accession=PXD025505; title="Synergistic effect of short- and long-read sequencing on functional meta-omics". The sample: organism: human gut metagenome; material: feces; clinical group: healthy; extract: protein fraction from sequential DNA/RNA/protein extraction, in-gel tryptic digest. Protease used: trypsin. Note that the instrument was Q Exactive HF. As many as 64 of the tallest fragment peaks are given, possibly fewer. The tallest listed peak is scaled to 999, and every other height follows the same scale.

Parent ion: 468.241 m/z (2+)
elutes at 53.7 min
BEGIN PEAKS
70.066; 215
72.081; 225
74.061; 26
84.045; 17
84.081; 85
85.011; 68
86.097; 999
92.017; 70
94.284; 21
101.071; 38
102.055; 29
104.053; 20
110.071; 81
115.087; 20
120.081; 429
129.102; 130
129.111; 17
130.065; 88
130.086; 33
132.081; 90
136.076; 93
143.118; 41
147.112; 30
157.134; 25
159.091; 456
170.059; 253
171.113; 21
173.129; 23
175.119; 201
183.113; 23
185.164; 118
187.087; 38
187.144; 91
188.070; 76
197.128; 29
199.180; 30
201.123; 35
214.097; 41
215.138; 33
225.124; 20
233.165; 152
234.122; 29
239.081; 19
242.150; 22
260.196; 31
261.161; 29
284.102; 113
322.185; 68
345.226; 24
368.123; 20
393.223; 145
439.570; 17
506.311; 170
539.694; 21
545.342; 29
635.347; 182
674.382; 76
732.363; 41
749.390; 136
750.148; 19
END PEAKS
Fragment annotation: {"84.045": "imm(E-H2O)", "86.097": "imm(L/I)", "102.055": "imm(E)", "120.081": "imm(F)", "129.111": "imm(R)", "159.091": "imm(W)", "175.119": "y1", "284.102": "b2-NH3", "322.185": "y2", "393.223": "y3", "506.311": "y4", "635.347": "y5", "732.363": "y6-NH3", "749.390": "y6"}
Possible sequences:
1) WNELAFR [99%]
Mods: none | Chemical formula: C44H62N12O11 | Intensity explained: 52% | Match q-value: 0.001 | Residues the ladder does not order: none